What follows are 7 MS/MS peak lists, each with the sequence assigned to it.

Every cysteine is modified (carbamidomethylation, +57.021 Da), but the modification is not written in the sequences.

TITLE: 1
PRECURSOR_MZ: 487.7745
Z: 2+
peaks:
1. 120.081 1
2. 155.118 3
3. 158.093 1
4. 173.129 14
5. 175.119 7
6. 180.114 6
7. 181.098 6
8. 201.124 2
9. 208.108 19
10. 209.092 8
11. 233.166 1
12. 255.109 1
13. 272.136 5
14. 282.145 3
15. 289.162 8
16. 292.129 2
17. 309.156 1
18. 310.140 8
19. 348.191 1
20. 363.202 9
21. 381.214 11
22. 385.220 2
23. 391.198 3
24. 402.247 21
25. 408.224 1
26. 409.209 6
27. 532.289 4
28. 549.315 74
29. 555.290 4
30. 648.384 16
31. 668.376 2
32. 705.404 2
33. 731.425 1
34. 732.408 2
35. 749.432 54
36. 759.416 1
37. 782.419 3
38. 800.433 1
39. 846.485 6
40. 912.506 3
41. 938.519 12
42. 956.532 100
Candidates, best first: {"QPTVFLNR": "99%"}
What each peak is:
175.119,y1
289.162,y2
402.247,y3
549.315,y4
648.384,y5
749.432,y6
846.485,y7
800.433,b7
158.093,y1-NH3
272.136,y2-NH3
385.220,y3-NH3
532.289,y4-NH3
731.425,y6-H2O
732.408,y6-NH3
208.108,b2-H2O
209.092,b2-NH3
309.156,b3-H2O
310.140,b3-NH3
408.224,b4-H2O
409.209,b4-NH3
555.290,b5-H2O
668.376,b6-H2O
782.419,b7-H2O
173.129,int. TV-CO
201.124,int. TV
348.191,int. TVF
120.081,imm F

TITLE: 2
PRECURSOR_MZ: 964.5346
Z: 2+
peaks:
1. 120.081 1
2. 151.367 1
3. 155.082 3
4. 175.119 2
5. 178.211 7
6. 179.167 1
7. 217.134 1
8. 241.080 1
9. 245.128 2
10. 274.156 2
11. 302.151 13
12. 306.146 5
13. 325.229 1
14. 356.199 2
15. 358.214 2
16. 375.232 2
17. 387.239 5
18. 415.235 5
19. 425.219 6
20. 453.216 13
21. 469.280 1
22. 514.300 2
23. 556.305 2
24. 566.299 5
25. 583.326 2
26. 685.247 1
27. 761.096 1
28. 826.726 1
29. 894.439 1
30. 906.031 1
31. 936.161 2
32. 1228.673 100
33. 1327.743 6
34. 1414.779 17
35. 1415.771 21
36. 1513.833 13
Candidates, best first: {"GPFLVSVPLSTIINWER": "90%"}
What each peak is:
175.119,y1
1228.673,y10
1327.743,y11
1414.779,y12
1513.833,y13
155.082,b2
302.151,b3
415.235,b4
514.300,b5
583.326,b6-H2O
274.156,a3
387.239,a4
217.134,int. PF-CO
245.128,int. PF
358.214,int. PFL
120.081,imm F
1415.771,y12 isotope

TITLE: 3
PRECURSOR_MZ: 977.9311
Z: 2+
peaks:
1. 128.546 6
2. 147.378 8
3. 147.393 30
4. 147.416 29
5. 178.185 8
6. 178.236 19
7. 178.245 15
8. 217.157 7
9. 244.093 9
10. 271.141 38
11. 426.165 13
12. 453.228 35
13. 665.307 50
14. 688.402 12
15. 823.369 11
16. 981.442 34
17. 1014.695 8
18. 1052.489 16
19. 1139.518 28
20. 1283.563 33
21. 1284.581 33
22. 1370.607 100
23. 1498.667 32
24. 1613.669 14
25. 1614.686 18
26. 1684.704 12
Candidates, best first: {"AAQADGASGSSAGTASPDMFR": "99%"}
What each peak is:
453.228,y3
665.307,y5
823.369,y7
981.442,y9
1052.489,y10
1139.518,y11
1283.563,y13
1370.607,y14
1498.667,y16
1613.669,y17
1684.704,y18
271.141,b3
244.093,int. ADG

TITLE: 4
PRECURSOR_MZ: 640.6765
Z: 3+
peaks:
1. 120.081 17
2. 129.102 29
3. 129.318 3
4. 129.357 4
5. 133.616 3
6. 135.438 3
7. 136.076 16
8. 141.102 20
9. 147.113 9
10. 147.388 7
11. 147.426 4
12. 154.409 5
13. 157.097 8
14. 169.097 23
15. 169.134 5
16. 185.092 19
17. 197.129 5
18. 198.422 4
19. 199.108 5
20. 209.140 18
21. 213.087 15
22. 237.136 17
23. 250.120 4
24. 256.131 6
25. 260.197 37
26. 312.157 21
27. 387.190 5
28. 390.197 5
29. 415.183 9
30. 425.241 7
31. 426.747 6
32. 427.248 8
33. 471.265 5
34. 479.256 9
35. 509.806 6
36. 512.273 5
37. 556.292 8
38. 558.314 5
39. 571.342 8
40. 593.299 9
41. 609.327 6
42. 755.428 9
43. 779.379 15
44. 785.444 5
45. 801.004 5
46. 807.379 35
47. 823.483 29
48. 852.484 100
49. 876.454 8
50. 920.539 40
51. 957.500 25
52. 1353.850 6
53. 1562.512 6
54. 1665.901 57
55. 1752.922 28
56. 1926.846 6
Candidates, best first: {"APSPVDLMEKPPSPVDLK": "90%"}
What each peak is:
147.113,y1
260.197,y2
571.342,y5
755.428,y7
852.484,y8
426.747,y8²⁺
876.454,y16²⁺
169.097,b2
256.131,b3
129.102,y1-H2O
141.102,a2
312.157,int. PVD
425.241,int. PVDL
609.327,int. PSPVDL

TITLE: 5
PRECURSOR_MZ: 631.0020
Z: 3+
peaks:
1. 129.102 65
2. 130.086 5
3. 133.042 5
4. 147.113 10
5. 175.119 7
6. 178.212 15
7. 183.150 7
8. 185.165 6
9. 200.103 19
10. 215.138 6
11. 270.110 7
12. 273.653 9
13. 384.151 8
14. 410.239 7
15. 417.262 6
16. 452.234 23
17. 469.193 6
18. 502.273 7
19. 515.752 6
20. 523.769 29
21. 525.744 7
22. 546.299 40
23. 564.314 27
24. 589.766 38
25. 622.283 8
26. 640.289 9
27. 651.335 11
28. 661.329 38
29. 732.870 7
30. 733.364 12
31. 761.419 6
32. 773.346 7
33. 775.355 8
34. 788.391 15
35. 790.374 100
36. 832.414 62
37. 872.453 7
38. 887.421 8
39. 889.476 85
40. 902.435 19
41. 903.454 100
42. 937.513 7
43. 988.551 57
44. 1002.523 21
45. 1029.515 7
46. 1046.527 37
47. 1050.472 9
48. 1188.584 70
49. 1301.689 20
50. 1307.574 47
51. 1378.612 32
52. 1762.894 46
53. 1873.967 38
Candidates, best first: {"KVAQYLGEVLEDQRDK": "99%"}
What each peak is:
147.113,y1
546.299,y4
273.653,y4²⁺
661.329,y5
790.374,y6
903.454,y7
452.234,y7²⁺
1002.523,y8
1188.584,y10
1301.689,y11
651.335,y11²⁺
732.870,y12²⁺
832.414,y14²⁺
1762.894,y15
889.476,b8
988.551,b9
129.102,y1-H2O
130.086,y1-NH3
773.346,y6-NH3
788.391,y13-NH3²⁺
410.239,b4-NH3
872.453,b8-NH3
200.103,int. AQ

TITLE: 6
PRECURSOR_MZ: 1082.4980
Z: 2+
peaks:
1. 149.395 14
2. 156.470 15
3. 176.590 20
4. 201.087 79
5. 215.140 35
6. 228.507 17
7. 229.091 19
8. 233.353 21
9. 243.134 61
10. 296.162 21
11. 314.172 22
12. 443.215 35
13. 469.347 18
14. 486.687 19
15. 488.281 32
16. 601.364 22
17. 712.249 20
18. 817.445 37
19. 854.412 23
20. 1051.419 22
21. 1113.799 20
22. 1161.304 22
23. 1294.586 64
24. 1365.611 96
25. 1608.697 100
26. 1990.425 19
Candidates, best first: {"ELAEINEACDMASELNNIK": "99%"}
What each peak is:
488.281,y4
601.364,y5
817.445,y7
1294.586,y11
1365.611,y12
1608.697,y14
243.134,b2
314.172,b3
443.215,b4
296.162,b3-H2O
215.140,a2
201.087,int. AE

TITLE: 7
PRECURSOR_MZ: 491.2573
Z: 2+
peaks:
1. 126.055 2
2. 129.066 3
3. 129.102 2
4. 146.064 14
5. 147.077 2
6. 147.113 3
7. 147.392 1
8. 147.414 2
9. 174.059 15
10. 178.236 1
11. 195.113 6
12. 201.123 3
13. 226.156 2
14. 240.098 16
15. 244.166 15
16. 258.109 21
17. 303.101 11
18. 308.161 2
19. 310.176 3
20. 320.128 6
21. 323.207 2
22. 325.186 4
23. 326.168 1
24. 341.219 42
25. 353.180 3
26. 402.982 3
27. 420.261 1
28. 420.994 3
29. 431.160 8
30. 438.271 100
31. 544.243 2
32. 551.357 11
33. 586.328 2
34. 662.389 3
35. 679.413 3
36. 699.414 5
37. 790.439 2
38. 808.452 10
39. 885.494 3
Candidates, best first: {"[+42.0106]-MEQIPPPK": "99%"}
What each peak is:
147.113,y1
244.166,y2
341.219,y3
438.271,y4
551.357,y5
679.413,y6
808.452,y7
174.059,b1
303.101,b2
431.160,b3
544.243,b4
129.102,y1-H2O
226.156,y2-H2O
323.207,y3-H2O
420.261,y4-H2O
662.389,y6-NH3
790.439,y7-H2O
146.064,a1
195.113,int. PP
240.098,int. EQ-H2O
258.109,int. EQ

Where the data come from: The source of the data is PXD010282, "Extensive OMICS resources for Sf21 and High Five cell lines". Species in the dataset: Spodoptera frugiperda and Trichoplusia ni. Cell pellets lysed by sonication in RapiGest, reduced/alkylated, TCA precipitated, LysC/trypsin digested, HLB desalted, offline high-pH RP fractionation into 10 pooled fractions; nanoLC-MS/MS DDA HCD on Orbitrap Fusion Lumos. Proteins were cut into peptides with trypsin. Processing: isotope clusters collapsed and converted to charge 1; other peaks left as measured.